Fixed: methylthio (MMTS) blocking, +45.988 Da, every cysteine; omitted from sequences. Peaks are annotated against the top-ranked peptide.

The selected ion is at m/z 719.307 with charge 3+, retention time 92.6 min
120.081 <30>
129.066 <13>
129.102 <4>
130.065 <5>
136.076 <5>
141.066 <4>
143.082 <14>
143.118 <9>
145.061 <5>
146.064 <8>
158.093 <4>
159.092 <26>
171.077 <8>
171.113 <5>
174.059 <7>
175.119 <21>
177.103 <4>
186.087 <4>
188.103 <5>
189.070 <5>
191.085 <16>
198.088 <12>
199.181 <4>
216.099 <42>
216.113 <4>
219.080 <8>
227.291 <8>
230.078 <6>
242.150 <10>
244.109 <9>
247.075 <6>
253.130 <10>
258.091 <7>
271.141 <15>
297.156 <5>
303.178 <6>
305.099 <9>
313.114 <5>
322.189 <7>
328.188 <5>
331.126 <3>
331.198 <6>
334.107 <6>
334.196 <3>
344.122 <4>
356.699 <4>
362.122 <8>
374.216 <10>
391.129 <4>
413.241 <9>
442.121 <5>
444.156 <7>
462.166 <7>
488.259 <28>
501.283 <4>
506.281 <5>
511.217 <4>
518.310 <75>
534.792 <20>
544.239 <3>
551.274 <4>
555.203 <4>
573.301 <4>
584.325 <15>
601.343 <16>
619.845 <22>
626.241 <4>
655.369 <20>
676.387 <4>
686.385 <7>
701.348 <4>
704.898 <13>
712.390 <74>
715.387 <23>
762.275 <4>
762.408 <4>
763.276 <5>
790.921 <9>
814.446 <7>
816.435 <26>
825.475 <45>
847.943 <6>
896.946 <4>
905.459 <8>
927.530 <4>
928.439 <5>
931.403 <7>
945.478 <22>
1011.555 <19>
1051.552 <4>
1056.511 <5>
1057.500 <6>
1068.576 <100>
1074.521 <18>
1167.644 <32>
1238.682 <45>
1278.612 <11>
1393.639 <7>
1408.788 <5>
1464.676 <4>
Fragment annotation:
m/z 175.119: y1 +R
m/z 303.178: y2 +Q
m/z 374.216: y3 +A
m/z 488.259: y4 +N
m/z 601.343: y5 +L
m/z 715.387: y6 +N
m/z 816.435: y7 +T
m/z 945.478: y8 +E
m/z 1074.521: y9 +E
m/z 1278.612: y11 +GF
m/z 1393.639: y12 +D
m/z 1464.676: y13 +A
m/z 174.059: b1 +(ac)-M
m/z 305.099: b2 +M
m/z 362.122: b3 +G
m/z 763.276: b7
m/z 158.093: y1-NH3
m/z 1056.511: y9-H2O
m/z 1057.500: y9-NH3
m/z 146.064: a1
m/z 313.114: internal SEN-H2O
m/z 331.126: internal SEN
m/z 120.081: Imm-F
Possible identities:
#1 (ac)-MMGSENADGFEETNLNAQR - 0.99
Modified residues: acetylation on the N-terminus
Formula: C86H134N26O35S2
Calculated monoisotopic mass: 2154.8946 Da
Share of listed intensity explained: 23%
Bonds covered: 15 of 18
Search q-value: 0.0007
Protein: Sorting nexin 2A (SNX2A, Q8L5Z7)
Residues: 1-19
Taxon: Arabidopsis thaliana
Neutral mass: 2154.899 Da

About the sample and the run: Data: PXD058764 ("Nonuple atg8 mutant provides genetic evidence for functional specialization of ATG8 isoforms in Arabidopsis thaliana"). The sample analysed here came from Arabidopsis thaliana. Sample details: strain: Col-0; material: seedlings, 7-day-old; extract: streptavidin pull-down of biotinylated proteins, on-bead trypsin digest. The protease used was trypsin. MS/MS on Orbitrap Exploris 480, fragmentation by HCD.